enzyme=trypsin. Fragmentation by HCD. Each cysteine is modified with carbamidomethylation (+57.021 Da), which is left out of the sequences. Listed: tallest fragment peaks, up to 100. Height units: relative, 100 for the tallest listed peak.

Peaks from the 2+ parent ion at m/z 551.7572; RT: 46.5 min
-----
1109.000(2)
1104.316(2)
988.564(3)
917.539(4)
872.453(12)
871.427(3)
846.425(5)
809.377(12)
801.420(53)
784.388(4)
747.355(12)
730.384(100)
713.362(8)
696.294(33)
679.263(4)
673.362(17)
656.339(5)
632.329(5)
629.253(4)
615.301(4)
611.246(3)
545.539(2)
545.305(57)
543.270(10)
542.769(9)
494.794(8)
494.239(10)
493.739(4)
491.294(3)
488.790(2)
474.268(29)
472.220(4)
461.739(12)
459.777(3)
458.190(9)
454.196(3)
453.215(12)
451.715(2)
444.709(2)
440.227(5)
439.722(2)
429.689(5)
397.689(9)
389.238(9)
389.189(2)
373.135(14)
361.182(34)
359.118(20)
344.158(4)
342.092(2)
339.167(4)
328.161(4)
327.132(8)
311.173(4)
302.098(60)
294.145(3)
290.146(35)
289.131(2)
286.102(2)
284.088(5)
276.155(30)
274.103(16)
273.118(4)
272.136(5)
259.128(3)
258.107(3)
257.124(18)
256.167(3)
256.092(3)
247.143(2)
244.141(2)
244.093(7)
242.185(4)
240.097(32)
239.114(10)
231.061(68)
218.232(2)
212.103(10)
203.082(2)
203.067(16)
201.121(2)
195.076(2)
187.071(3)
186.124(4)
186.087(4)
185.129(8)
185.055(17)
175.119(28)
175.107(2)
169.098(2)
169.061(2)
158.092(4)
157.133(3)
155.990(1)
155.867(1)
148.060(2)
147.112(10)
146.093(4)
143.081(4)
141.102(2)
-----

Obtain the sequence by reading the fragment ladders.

Precursor record: m/z 551.7572 | charge 2+ | neutral mass 1101.500 Da.

y ladder from the C-terminus, baseline water + proton = 19.018:
y1 175.119: +156.101 = R
y2 290.146: +115.027 = maybe D
y3 361.182: +71.036 = A
y4 474.268: +113.086 = L/I
y5 545.305: +71.037 = A
y6 673.362: +128.057 = Q
y7 730.384: +57.022 = G
y8 801.420: +71.036 = A
y9 872.453: +71.033 = A
Intact peptide (MH+) less the final y ion: 230.05 = maybe D + D

We read the b series from the N-terminus, starting from a proton (1.007):
b2 231.061: +230.054 = maybe D + D
b3 302.098: +71.037 = A
b4 373.135: +71.037 = A
b ion 629.253: +256.118 = maybe Q + Q

So far the sequence reads (230.054 Da)AAGQALA(115.027 Da)R, with masses in place of the unread parts. L is written for L/I.

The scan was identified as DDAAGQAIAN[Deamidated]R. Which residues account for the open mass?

- DD: calculated 230.054, observed 230.054
- N[Deamidated]: calculated 115.027, observed 115.027
Total: 1101.505 Da calculated, 1101.500 Da from the precursor.

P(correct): 0.99
Peaks accounted for: 143.081 is int. AA | 157.133 is int. AI-CO | 158.092 is y1-NH3 | 175.119 is y1 | 185.129 is int. AI | 186.087 is int. GQ | 187.071 is int. DA | 203.067 is a2 | 231.061 is b2 | 256.167 is int. AIA | 257.124 is int. AGQ | 258.107 is int. DAA | 272.136 is y2-H2O | 273.118 is y2-NH3 | 274.103 is a3 | 284.088 is b3-H2O | 290.146 is y2 | 302.098 is b3 | 328.161 is int. AAGQ | 344.158 is y3-NH3 | 361.182 is y3 | 373.135 is b4 | 474.268 is y4 | 545.305 is y5 | 611.246 is b7-H2O | 629.253 is b7 | 656.339 is y6-NH3 | 673.362 is y6 | 713.362 is y7-NH3 | 730.384 is y7 | 784.388 is y8-NH3 | 801.420 is y8 | 872.453 is y9